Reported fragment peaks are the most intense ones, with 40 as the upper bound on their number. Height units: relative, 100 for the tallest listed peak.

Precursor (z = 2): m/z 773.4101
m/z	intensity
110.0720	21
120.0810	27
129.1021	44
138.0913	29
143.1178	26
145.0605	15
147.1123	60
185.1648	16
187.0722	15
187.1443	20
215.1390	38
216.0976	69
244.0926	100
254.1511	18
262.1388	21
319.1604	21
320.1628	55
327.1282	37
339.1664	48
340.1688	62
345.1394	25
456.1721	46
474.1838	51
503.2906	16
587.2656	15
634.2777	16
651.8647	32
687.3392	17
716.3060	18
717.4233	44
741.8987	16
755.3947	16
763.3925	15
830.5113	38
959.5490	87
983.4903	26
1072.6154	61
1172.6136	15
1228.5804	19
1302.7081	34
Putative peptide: [+57.0215]-DATEIEITLNNKK (40%) / D[+57.0215]ATEIEITLNNKK (35%)
Neutral mass: 1544.806 Da
What each peak is (first sequence): 129.1021 y1-H2O | 145.0605 a1 | 147.1123 y1 | 187.1443 IT-CO internal | 215.1390 IT internal | 216.0976 a2 | 244.0926 b2 | 327.1282 b3-H2O | 345.1394 b3 | 456.1721 b4-H2O | 474.1838 b4 | 503.2906 y4 | 587.2656 b5 | 651.8647 y11²⁺ | 716.3060 b6 | 717.4233 y6 | 830.5113 y7 | 959.5490 y8 | 1302.7081 y11

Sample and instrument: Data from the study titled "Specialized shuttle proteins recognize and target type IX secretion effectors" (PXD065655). The sample analysed here came from Flavobacterium johnsoniae. Experimental condition: strain: CJ1827 (streptomycin-resistant derivative of ATCC 17061); material: cell lysate; medium: Casitone Yeast Extract (CYE); extract: anti-GFP co-immunoprecipitation after DSSO cross-linking. Digestion protease: trypsin. Mass spectrometer used: Q Exactive Plus. Charge deconvolution was applied to those fragments whose charge was readable.